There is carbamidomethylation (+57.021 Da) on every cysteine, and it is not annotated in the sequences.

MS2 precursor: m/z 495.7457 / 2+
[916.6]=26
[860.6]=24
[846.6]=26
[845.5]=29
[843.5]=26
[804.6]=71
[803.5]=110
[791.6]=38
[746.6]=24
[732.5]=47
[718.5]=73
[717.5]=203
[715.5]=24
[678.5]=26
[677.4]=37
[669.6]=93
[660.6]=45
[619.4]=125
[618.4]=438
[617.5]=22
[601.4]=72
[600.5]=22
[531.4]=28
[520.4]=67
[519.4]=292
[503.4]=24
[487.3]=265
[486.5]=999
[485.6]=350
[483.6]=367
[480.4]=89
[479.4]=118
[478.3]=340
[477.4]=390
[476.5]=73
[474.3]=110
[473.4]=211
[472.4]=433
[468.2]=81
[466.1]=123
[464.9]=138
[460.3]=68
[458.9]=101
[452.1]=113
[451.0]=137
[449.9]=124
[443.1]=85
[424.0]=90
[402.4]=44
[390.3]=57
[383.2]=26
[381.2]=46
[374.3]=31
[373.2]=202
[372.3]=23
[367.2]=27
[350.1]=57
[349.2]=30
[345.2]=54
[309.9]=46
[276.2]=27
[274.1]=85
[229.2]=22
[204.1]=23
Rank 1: SGEVVENTR, almost certain, 99%
Mods: none | Molecular formula: C39H67N13O17 | Calculated monoisotopic mass: 989.4778 Da | Precursor error: -0.9 ppm | Bonds covered: 6 of 8 | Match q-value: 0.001 | Protein: IstB-like ATP binding family protein (TS59_0675, A0AAE2JTN0) | Measured neutral mass: 989.477 Da | Peptide ends: one end was not made by the enzyme
Fragment assignments:
[916.6]=26 ?
[860.6]=24 ?
[846.6]=26 ?
[845.5]=29 ?
[843.5]=26 ?
[804.6]=71 ?
[803.5]=110 ?
[791.6]=38 ?
[746.6]=24 ?
[732.5]=47 ?
[718.5]=73 y(6)+ isotope
[717.5]=203 y(6)+
[715.5]=24 b(7)+
[678.5]=26 ?
[677.4]=37 ?
[669.6]=93 ?
[660.6]=45 ?
[619.4]=125 y(5)+ isotope
[618.4]=438 y(5)+
[617.5]=22 ?
[601.4]=72 ?
[600.5]=22 y(5)-H2O+
[531.4]=28 ?
[520.4]=67 y(4)+ isotope
[519.4]=292 y(4)+
[503.4]=24 ?
[487.3]=265 ?
[486.5]=999 parent-H2O++
[485.6]=350 ?
[483.6]=367 ?
[480.4]=89 ?
[479.4]=118 ?
[478.3]=340 ?
[477.4]=390 ?
[476.5]=73 ?
[474.3]=110 ?
[473.4]=211 ?
[472.4]=433 b(5)+
[468.2]=81 ?
[466.1]=123 ?
[464.9]=138 ?
[460.3]=68 ?
[458.9]=101 ?
[452.1]=113 ?
[451.0]=137 ?
[449.9]=124 ?
[443.1]=85 ?
[424.0]=90 y(7)++
[402.4]=44 ?
[390.3]=57 y(3)+
[383.2]=26 ?
[381.2]=46 ?
[374.3]=31 b(4)+ isotope
[373.2]=202 b(4)+
[372.3]=23 y(3)-H2O+
[367.2]=27 ?
[350.1]=57 ?
[349.2]=30 ?
[345.2]=54 ?
[309.9]=46 ?
[276.2]=27 y(2)+
[274.1]=85 b(3)+
[229.2]=22 ?
[204.1]=23 ?

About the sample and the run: Species listed for the study: Mycoplasmoides genitalium G37 and Mycoplasma mycoides subsp. capri str. GM12. Sample details: strain: JCVI-Syn3A; material: membrane-enriched cell fraction; genotype: synthetic minimal genome; medium: SP4 medium with 3 mg/mL maltose; time: stationary phase; extract: trypsin/Lys-C digest, C18 cleanup. Enzyme: trypsin. These spectra were measured on LTQ Orbitrap Velos Pro. MS2 resolution: low (0.5 m/z tolerance).